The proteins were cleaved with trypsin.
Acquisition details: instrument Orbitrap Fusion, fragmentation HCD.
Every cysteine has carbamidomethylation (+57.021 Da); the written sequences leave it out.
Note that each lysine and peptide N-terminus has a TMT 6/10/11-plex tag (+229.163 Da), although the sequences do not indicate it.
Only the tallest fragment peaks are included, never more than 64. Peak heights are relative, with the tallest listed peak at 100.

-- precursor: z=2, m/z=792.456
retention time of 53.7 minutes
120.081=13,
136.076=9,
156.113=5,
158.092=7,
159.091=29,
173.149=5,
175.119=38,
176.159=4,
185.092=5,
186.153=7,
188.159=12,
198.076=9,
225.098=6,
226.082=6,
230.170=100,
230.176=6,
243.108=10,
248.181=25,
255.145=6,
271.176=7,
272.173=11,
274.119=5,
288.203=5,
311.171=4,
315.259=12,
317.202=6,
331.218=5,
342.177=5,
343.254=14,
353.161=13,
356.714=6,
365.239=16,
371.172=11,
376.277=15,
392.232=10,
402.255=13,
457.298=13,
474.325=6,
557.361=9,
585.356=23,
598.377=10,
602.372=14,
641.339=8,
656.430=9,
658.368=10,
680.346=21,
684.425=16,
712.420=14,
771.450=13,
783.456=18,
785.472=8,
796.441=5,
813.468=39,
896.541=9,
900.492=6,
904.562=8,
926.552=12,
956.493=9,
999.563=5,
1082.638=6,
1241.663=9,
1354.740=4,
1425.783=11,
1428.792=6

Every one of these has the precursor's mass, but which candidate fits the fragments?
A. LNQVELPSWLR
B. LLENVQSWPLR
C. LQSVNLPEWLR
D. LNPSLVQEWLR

A. Ion types: b and y; matched: 13 for A, 6 for B, 6 for C and 5 for D.

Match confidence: very strong
Interpreted peaks:
158.092 → y1-NH3
159.091 → immonium W
175.119 → y1
230.170 → whole tag
271.176 → y2-NH3
288.203 → y2
315.259 → a1
342.177 → int NQV
343.254 → b1
353.161 → int PSW-H2O
371.172 → int PSW
457.298 → b2
557.361 → a3
585.356 → b3
641.339 → y5-NH3
656.430 → a4
658.368 → y5
684.425 → b4
771.450 → y6
783.456 → prec-H2O++
785.472 → a5
796.441 → b5-NH3
813.468 → b5
900.492 → y7
926.552 → b6
999.563 → y8
1241.663 → y10